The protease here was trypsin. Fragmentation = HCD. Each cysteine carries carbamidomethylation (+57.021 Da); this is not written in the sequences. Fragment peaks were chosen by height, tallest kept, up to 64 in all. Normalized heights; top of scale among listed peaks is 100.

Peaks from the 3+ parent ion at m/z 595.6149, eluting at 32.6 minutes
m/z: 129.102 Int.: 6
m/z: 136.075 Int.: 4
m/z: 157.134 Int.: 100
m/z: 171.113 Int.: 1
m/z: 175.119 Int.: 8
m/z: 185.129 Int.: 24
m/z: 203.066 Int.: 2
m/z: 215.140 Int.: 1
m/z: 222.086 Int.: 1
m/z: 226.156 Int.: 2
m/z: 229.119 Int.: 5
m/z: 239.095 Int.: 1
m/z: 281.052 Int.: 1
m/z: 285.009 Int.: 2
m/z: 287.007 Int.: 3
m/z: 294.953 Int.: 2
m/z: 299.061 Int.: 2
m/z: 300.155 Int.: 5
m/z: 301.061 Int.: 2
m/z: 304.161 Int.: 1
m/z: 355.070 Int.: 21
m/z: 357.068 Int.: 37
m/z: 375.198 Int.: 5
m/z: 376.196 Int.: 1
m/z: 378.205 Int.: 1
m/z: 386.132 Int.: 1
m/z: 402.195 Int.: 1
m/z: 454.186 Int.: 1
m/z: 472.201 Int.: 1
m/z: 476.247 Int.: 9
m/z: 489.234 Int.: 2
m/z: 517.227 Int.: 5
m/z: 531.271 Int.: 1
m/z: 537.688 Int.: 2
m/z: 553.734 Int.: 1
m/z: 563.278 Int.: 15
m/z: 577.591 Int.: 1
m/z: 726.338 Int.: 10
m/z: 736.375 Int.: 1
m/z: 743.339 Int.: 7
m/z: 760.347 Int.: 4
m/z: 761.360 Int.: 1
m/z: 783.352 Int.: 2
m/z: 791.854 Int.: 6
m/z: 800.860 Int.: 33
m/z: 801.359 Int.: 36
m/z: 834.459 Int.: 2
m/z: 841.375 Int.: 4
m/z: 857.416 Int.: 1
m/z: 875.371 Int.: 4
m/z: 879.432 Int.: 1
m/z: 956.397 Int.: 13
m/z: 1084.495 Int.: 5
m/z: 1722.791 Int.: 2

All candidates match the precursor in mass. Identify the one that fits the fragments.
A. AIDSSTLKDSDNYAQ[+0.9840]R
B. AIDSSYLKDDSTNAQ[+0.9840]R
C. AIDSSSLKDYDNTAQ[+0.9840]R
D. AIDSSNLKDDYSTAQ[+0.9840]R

Candidate D.

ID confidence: very strong
Identified fragments:
175.119 → y1
304.161 → y2
375.198 → y3
476.247 → y4
563.278 → y5
726.338 → y6
841.375 → y7
956.397 → y8
1084.495 → y9
743.339 → y13(2+)
800.860 → y14(2+)
185.129 → b2
300.155 → b3
791.854 → y14-H2O(2+)
157.134 → a2
203.066 → int DS
229.119 → int ID
136.075 → imm(Y)
801.359 → y14(2+) M+1